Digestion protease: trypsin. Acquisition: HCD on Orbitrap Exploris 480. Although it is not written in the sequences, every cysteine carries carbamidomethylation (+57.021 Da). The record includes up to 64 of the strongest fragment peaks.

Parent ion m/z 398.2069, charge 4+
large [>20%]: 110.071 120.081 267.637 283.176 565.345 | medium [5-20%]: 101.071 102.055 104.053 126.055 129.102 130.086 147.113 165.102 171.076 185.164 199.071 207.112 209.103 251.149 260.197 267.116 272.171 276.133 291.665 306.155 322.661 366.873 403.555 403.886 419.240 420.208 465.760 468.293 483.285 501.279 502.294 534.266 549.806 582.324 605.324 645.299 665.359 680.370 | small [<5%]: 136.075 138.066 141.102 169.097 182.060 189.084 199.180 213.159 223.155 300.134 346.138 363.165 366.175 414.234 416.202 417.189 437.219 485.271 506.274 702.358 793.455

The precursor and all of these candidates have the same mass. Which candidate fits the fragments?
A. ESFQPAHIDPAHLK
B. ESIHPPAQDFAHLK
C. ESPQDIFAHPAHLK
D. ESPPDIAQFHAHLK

A, ESFQPAHIDPAHLK. In terms of matched b and y ions, the counts are 11 for A, 3 for B, 5 for C and 3 for D.

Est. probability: 0.99
Explained peaks: y1 +K (147.11); y2 +L (260.20); y4 +AH (468.29); y5 +P (565.35); y5++ (283.18); y6 +D (680.37); y7 +I (793.46); y8++ +H (465.76); y9++ +A (501.28); y10++ +P (549.81); y10+++ (366.87); y1-H2O (129.10); y1-NH3 (130.09); y11-NH3++ (605.32); b2-H2O (199.07); b3-H2O (346.14); a1 (102.06); a2 (189.08); int PA-CO (141.10); int PA (169.10); int AH (209.10); int HI-CO (223.16); int HI (251.15); int FQ (276.13); int PAH (306.16); int SFQ (363.17); int HID (366.18); int PAHI (419.24); int PAHID (534.27); immonium Q (101.07); immonium H (110.07); immonium F (120.08)